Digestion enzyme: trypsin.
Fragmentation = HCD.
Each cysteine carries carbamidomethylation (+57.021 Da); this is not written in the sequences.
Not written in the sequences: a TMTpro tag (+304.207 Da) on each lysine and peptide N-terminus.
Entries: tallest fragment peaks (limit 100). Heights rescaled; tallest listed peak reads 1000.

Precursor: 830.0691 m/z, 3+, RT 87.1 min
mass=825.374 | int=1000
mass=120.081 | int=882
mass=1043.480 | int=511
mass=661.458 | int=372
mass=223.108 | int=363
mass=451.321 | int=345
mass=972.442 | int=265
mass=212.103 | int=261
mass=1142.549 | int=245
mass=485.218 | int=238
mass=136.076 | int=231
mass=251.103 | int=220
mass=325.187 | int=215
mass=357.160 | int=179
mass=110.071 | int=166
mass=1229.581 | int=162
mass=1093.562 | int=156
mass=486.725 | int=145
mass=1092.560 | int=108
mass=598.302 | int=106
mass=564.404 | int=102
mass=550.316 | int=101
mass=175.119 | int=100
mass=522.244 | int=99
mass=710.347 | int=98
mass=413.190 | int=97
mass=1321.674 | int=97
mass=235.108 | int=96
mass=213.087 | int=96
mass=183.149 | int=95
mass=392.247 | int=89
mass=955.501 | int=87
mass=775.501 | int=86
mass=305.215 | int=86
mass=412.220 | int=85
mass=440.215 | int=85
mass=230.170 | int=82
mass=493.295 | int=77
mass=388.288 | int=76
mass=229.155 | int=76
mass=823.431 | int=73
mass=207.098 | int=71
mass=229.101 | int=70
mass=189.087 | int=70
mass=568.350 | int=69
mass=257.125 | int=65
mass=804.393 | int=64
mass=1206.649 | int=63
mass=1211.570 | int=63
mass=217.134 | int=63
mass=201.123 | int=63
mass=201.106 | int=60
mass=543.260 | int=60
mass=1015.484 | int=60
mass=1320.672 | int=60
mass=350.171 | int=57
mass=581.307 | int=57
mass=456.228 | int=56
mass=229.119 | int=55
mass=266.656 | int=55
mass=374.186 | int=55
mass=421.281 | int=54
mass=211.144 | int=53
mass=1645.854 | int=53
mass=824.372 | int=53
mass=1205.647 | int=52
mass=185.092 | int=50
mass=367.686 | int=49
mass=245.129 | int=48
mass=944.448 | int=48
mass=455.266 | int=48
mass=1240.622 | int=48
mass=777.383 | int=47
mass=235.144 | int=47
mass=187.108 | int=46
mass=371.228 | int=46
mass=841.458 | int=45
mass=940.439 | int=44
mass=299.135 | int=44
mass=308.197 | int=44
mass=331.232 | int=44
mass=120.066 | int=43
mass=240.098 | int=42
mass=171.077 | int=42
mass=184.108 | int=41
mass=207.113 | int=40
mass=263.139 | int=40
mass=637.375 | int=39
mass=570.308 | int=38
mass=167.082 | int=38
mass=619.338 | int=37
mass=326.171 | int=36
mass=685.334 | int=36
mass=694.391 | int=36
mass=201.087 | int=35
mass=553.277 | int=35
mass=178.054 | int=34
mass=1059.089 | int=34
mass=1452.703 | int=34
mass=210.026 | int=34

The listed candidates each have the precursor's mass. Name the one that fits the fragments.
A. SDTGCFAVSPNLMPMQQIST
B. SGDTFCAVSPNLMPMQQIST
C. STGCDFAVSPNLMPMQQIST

(C)
Matched b and y ions by option: 9 for A, 8 for B and 12 for C.

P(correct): 0.99
What each peak is: 825.37 is b5 | 120.08 is Imm-F | 1043.48 is b7 | 972.44 is b6 | 1142.55 is b8 | 485.22 is PMQQ internal | 325.19 is PNL internal | 357.16 is PMQ internal | 1229.58 is b9 | 598.30 is PMQQI internal | 550.32 is b3 | 710.35 is b4 | 392.25 is b1 | 305.22 is intact tag | 412.22 is SPNL internal | 493.30 is b2 | 207.10 is y2 | 189.09 is y2-H2O | 804.39 is y7 | 1211.57 is b9-H2O | 1015.48 is a7 | 456.23 is PNLM internal | 944.45 is a6 | 299.14 is SPN internal | 120.07 is y1 | 685.33 is PMQQIS internal | 553.28 is PNLMP internal